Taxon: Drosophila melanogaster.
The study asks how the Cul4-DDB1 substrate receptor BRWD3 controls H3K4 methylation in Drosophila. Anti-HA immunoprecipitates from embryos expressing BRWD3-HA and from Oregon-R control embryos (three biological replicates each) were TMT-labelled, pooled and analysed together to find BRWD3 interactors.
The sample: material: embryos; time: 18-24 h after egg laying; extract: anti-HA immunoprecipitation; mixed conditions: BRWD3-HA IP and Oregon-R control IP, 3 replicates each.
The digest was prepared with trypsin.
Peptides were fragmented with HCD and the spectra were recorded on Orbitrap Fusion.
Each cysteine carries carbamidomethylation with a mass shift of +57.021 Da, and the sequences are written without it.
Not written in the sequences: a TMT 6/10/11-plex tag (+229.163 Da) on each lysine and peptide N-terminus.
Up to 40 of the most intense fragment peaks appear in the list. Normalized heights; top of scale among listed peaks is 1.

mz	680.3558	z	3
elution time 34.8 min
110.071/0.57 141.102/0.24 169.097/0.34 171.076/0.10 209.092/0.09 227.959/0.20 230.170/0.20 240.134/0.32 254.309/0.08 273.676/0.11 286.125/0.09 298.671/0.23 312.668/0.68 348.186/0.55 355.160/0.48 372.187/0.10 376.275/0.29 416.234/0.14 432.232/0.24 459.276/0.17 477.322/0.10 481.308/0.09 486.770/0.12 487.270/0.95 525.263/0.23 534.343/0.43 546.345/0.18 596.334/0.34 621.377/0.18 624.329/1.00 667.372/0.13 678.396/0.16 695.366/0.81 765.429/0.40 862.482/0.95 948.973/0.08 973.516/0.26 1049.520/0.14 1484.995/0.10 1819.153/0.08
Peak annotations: 376.275 y1 +K; 477.322 y2 +T; 534.343 y3 +G; 621.377 y4 +S; 678.396 y5 +G; 765.429 y6 +S; 862.482 y7 +P; 416.234 b2 +DA; 487.270 b3 +A; 624.329 b4 +H; 312.668 b4²⁺; 695.366 b5 +A; 348.186 b5²⁺; 432.232 b7²⁺ +PA; 1049.520 b9 +AD; 525.263 b9²⁺; 973.516 y8-NH3; 486.770 y8-H2O²⁺; 459.276 a3; 596.334 a4; 667.372 a5; 141.102 internal AP-CO; 169.097 internal AP; 240.134 internal APA; 355.160 internal PAAD; 110.071 immonium H; 230.170 cleaved tag
Top hit: DAAHAPAADQPSGSGTK
Assignment confidence: confident
Mods: only the fixed ones
Calculated monoisotopic mass: 2038.0485 Da
Share of listed intensity explained: 87%
Backbone bonds with an ion: 13 of 16
Protein's organism: Drosophila melanogaster
Neutral mass: 2038.046 Da